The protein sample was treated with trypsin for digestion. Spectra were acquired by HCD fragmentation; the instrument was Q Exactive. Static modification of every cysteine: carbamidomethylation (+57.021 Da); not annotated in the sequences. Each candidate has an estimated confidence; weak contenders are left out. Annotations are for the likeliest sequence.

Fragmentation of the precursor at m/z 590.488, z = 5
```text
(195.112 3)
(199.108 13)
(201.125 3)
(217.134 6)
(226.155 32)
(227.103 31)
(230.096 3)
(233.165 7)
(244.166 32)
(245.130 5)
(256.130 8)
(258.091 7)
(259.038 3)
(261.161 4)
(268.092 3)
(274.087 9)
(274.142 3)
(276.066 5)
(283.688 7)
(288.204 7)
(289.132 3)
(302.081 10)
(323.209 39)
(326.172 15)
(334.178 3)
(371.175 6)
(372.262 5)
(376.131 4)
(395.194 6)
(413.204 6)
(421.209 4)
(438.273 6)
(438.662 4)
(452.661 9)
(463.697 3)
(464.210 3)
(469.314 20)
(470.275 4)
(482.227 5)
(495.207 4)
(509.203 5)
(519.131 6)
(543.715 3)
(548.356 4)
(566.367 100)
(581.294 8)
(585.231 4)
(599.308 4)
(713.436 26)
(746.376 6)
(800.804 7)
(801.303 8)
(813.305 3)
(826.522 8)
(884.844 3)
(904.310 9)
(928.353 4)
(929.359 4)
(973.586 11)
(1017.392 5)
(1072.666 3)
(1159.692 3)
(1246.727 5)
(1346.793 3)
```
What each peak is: 195.11 is internal PP; 199.11 is internal PE-CO; 201.13 is internal TV; 217.13 is internal FP-CO; 226.16 is y2-H2O; 227.10 is internal PE; 230.10 is internal PC-CO; 233.17 is internal FI-CO; 244.17 is y2; 245.13 is internal FP; 256.13 is internal VSS-H2O; 258.09 is internal PC; 261.16 is internal FI; 274.09 is a2; 274.14 is internal VSS; 283.69 is y5++; 289.13 is internal CK; 302.08 is b2; 323.21 is internal PPK; 326.17 is internal VPE; 334.18 is internal SVF; 371.18 is internal PCI; 372.26 is y3; 413.20 is internal PEVS; 421.21 is internal SSVF; 452.66 is b7++; 469.31 is y4; 470.28 is internal FPPK; 509.20 is b8++; 519.13 is b4; 566.37 is y5; 599.31 is internal PEVSSV; 713.44 is y6; 826.52 is y7; 904.31 is b7; 973.59 is y8; 1017.39 is b8; 1072.67 is y9; 1159.69 is y10; 1246.73 is y11
Sequences that fit:
#1 (+26.02)-DCGCKPCICTVPEVSSVFIFPPKPK - 0.85
Intensity explained: 82%
Bond coverage: 14 of 24
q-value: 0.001